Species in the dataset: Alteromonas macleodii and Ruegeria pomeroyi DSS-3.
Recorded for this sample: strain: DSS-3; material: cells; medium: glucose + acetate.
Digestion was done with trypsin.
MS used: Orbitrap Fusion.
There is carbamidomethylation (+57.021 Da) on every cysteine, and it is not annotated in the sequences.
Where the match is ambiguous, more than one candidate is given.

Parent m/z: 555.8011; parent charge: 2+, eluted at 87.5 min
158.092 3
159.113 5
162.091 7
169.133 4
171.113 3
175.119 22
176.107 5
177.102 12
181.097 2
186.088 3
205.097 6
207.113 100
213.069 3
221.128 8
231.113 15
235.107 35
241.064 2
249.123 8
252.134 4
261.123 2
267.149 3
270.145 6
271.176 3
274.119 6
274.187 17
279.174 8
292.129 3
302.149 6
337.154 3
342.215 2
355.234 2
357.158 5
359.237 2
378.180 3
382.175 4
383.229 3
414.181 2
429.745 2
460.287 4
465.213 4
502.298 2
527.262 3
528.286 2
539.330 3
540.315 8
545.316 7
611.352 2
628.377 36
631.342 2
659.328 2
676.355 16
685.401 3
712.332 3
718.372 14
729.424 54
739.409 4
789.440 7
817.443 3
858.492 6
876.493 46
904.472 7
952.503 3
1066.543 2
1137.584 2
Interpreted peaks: 175.119 (y_1 +R) | 359.237 (y_3 +AI) | 460.287 (y_4 +T) | 279.174 (y_5 2+ +P) | 628.377 (y_6 +A) | 729.424 (y_7 +T) | 876.493 (y_8 +F) | 235.107 (b_2 +SF) | 382.175 (b_3 +F) | 158.092 (y_1-NH3) | 271.176 (y_2-NH3) | 342.215 (y_3-NH3) | 539.330 (y_5-H2O) | 540.315 (y_5-NH3) | 611.352 (y_6-NH3) | 429.745 (y_8-H2O 2+) | 465.213 (b_4-H2O) | 207.113 (a_2) | 221.128 (int FT-CO) | 231.113 (int FT-H2O) | 249.123 (int FT) | 252.134 (int TAP-H2O) | 270.145 (int TAP) | 383.229 (int PTAI)
Best candidate: SFFTAPTAIR [99%]
Mods: none | Theoretical neutral mass: 1109.5869 Da | Error: +0.6 ppm | Explained intensity: 66% | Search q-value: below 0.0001 | Protein match: Propionate--CoA ligase (prpE, Q5LPB4) | Protein positions: 329-338 | Organism: Ruegeria pomeroyi | Precursor neutral mass: 1109.588 Da | Order taken from the database: S1-F2, A8-I9
Probably mixed in: CPVGIANYLMNQKR (3+, m/z 555.29): 357.158 (b_3) | 414.181 (b_4) | 527.262 (b_5) | 545.316 (y_4) | 676.355 (y_5) | 789.440 (y_6) | 952.503 (y_7) | 1066.543 (y_8) | 1137.584 (y_9)